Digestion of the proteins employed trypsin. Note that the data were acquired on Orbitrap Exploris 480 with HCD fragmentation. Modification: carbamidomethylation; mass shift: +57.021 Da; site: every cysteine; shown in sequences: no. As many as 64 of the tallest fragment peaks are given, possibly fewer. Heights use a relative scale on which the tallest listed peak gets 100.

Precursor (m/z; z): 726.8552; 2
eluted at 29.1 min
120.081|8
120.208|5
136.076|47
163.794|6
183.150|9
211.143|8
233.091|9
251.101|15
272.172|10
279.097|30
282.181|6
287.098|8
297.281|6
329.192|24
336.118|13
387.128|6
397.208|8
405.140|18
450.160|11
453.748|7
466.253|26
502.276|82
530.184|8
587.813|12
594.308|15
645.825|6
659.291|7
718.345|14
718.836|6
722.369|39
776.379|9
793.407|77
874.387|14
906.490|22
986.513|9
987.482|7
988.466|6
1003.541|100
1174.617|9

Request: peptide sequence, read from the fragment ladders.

The 2+ precursor at m/z 726.8552 corresponds to a neutral mass of 1451.696 Da.

y ions: C-terminus first, starting mass water plus a proton (19.018):
y2 272.172: +253.154 = possibly P + R
y3 329.192: +57.020 = G
y4 466.253: +137.061 = H
y5 594.308: +128.055 = Q
y6 722.369: +128.061 = Q
y7 793.407: +71.038 = A
y8 906.490: +113.083 = L/I
y9 1003.541: +97.051 = P
y11 1174.617: +171.076 = possibly G + N
Interval from the last y ion to the full peptide (MH+): 278.09 = possibly D + Y, or M + M(+15.99)

From the N-terminus, the b series, with one proton (1.007) as its origin:
b2 279.097: +278.090 = possibly D + Y, or F + M, or M + M(+15.99)
b3 336.118: +57.021 = G
b4 450.160: +114.042 = N

Reading, N- to C-terminus: <278.090>GNPLAQQHG<253.154> (unresolved stretches are given as masses). Leu and Ile weigh the same, so both are written L.

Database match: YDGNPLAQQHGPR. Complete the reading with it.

- YD: calculated 278.090, observed 278.090
- PR: calculated 253.154, observed 253.154
Total: 1451.691 Da calculated, 1451.696 Da from the precursor.

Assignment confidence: 99%
Marked peaks: 272.17 y2; 329.19 y3; 466.25 y4; 594.31 y5; 722.37 y6; 793.41 y7; 397.21 y7²⁺; 906.49 y8; 453.75 y8²⁺; 1003.54 y9; 502.28 y9²⁺; 1174.62 y11; 587.81 y11²⁺; 279.10 b2; 336.12 b3; 450.16 b4; 776.38 y7-NH3; 986.51 y9-NH3; 530.18 b5-NH3; 251.10 a2; 718.35 p-NH3²⁺; 183.15 int. PL-CO; 211.14 int. PL; 282.18 int. PLA; 287.10 int. DGN; 136.08 immonium Y